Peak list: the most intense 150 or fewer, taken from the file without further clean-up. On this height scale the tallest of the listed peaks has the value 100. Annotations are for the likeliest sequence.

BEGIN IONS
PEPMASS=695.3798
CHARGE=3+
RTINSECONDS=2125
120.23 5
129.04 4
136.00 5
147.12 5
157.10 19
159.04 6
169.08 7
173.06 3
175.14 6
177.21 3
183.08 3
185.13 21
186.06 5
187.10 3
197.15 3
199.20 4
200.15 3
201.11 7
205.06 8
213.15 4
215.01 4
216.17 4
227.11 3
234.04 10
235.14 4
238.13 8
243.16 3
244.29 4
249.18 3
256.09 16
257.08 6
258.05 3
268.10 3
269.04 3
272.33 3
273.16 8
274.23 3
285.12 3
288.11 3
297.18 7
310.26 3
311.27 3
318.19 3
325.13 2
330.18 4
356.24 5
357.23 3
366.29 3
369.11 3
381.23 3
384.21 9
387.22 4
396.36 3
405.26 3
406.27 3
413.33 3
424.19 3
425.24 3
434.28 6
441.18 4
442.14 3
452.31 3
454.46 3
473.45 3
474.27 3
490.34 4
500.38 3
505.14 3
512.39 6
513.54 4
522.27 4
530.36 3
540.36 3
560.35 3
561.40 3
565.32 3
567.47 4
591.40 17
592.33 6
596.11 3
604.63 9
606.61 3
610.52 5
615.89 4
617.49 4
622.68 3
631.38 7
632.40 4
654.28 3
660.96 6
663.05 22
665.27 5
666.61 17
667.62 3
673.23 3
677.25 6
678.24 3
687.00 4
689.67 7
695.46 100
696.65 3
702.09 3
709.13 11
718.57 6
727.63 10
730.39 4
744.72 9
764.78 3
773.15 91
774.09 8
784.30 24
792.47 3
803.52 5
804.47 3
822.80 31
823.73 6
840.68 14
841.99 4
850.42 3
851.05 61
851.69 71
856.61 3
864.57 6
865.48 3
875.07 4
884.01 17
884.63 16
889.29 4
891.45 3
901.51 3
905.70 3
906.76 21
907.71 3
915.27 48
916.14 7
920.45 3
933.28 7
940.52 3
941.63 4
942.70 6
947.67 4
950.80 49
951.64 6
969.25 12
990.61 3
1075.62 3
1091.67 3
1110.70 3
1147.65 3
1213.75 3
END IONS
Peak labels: {"175.14": "y1 +R", "591.40": "y5", "803.52": "y7 +PD", "709.13": "y13^2+", "744.72": "y14^2+ +A", "773.15": "y15^2+ +G", "822.80": "y16^2+ +V", "851.05": "y17^2+ +G", "915.27": "y18^2+ +Q", "950.80": "y19^2+ +A", "666.61": "y20^3+ +P", "185.13": "b2 +SP", "256.09": "b3 +A", "384.21": "b4 +Q", "441.18": "b5 +G", "540.36": "b6 +V", "238.13": "b3-H2O", "157.10": "a2 or y1-H2O", "592.33": "y5 isotope", "804.47": "y7 isotope"}
Candidate peptides:
* SPAQGVGASVSALRPDLGFVR [99%]
Modified residues: none
Calculated mass: 2083.1174 Da
Precursor error: +0.1 ppm
Matched intensity: 36%
Bonds covered: 11 of 20
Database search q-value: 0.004
Protein match: Plasmolipin (Pllp, Q9DCU2)
Residues: 14-34
Organism: Mus musculus
Precursor neutral mass: 2083.118 Da

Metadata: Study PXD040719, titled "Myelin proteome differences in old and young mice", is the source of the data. organism=Mus musculus. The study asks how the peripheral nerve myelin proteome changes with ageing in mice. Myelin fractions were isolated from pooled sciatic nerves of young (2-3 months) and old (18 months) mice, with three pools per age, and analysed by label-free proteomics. The sample: strain: C57BL/6J; material: sciatic nerve myelin fraction (pooled nerves); extract: myelin isolated by sucrose gradient ultracentrifugation. Enzyme: trypsin. Spectra from Orbitrap Fusion Lumos, fragmentation method HCD. Expect fragment mass errors of up to 0.5 m/z.